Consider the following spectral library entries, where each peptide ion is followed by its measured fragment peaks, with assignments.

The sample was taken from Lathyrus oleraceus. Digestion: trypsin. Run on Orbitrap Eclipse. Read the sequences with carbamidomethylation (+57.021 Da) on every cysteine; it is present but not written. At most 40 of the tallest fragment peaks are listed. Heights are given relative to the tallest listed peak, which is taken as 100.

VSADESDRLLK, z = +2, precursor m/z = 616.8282
86.096 6 L/I immonium
129.102 19 y1-H2O
130.086 15 y1-NH3
131.081 6
147.113 24 y1
159.112 31 a2
169.097 11 b2-H2O
187.108 26 b2
240.135 15 b3-H2O
260.198 10 y2
262.151 7
274.104 10 internal SAD
373.173 8 b4
430.747 11 y7++
488.260 14 y8++
523.779 41 y9++
529.384 17 y4
558.291 8 y10-H2O++
567.295 100 y10++
572.289 5
592.765 7
607.819 17 prec-H2O++
608.313 6 prec-NH3++
644.414 8 y5
731.443 37 y6
761.302 5
842.477 7 y7-H2O
847.424 6
860.486 31 y7
900.447 10
918.452 7
945.464 5 a9
973.459 17 b9
975.513 44 y8
987.477 9
1028.537 5 y9-H2O
1046.550 55 y9
1058.549 10 a10
1086.544 24 b10
1133.583 36 y10
Confidence: secure, 99%

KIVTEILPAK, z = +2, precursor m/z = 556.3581
84.044 5 E-H2O immonium
84.080 57 K-NH3 immonium
86.096 14 L/I immonium
101.107 4 a1
120.081 11
129.102 100 y1-H2O
130.086 9 y1-NH3
136.075 5
147.113 16 y1
183.149 8
197.165 16
214.191 3 a2
218.150 8 y2
224.176 5 b2-H2O
225.160 5 b2-NH3
242.187 9 b2
297.192 5 y3-H2O
313.260 4 a3
315.203 77 y3
323.245 5 b3-H2O
330.167 3 internal VTE
341.255 7 b3
343.186 4
344.182 7 internal TEI
428.287 14 y4
443.250 12 internal IVTE
457.267 6 internal TEIL
538.325 3
541.372 7 y5
547.845 13 prec-NH3++
571.345 4 b5
670.415 8 y6
684.429 11 b6
685.362 4
769.518 5 a7
771.462 35 y7
797.514 18 b7
870.529 76 y8
965.602 4 b9
983.614 23 y9
Confidence: secure, 99%

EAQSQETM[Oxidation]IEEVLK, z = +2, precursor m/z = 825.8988
101.071 38 Q immonium
120.080 36
129.102 85 y1-H2O
130.086 40 y1-NH3
136.075 58
147.113 60 y1
155.081 38
175.119 37
183.077 42 b2-H2O
198.087 25 internal QS-H2O
200.103 33 internal AQ
215.140 37
216.098 32 internal QS
244.166 31
258.109 30 internal QE
260.197 50 y2
283.143 32
311.136 90 b3-H2O
329.147 38 b3
359.265 32 y3
398.168 38 b4-H2O
470.224 31
488.310 53 y4
617.353 51 y5
646.318 44
716.855 29 y12-H2O++
730.436 42 y6
791.077 29
816.888 48 prec-H2O++
877.460 43 y7
914.524 64 y8-CH4SO
928.498 25
978.521 90 y8
1043.566 64 y9-CH4SO
1048.070 25
1107.566 100 y9
1171.634 26
1235.612 51 y10
1258.651 63 y11-CH4SO
1322.657 99 y11
Confidence: secure, 99%